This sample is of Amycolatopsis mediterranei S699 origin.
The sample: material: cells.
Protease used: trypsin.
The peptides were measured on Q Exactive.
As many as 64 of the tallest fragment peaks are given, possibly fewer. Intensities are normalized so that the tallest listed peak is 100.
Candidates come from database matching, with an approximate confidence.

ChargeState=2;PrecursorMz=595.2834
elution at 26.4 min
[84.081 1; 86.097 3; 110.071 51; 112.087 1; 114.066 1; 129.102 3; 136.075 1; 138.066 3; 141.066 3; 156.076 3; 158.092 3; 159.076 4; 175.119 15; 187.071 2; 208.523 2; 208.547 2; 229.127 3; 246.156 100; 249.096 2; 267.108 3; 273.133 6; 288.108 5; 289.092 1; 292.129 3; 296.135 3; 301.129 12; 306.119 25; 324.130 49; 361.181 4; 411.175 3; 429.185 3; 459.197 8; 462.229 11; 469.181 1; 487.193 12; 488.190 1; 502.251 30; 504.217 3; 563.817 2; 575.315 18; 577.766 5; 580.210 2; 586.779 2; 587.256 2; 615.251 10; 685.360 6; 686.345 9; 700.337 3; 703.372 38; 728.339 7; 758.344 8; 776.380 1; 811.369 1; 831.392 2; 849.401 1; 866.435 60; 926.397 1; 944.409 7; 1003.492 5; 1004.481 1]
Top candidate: GEHYQLTDAR
Est. probability: 99%
Chemical formula: C50H76N16O18
Precursor mass error: -0.1 ppm
Backbone bonds with an ion: 8 of 9
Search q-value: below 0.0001
Species: Amycolatopsis mediterranei
Labelled peaks: 86.097 = imm L/I, 110.071 = imm H, 112.087 = imm R-NH3, 136.075 = imm Y, 158.092 = y1-NH3, 159.076 = a2, 175.119 = y1, 187.071 = b2, 229.127 = y2-NH3, 246.156 = y2, 249.096 = int(EH-H2O), 267.108 = int(EH), 273.133 = int(HY-CO), 292.129 = int(YQ), 296.135 = a3, 301.129 = int(HY), 306.119 = b3-H2O, 324.130 = b3, 361.181 = y3, 429.185 = int(HYQ), 459.197 = a4, 462.229 = y4, 469.181 = b4-H2O, 487.193 = b4, 502.251 = y8++, 575.315 = y5, 587.256 = a5, 615.251 = b5, 685.360 = y6-H2O, 686.345 = y6-NH3, 700.337 = a6, 703.372 = y6, 728.339 = b6, 811.369 = b7-H2O, 866.435 = y7, 926.397 = b8-H2O, 944.409 = b8, 1003.492 = y8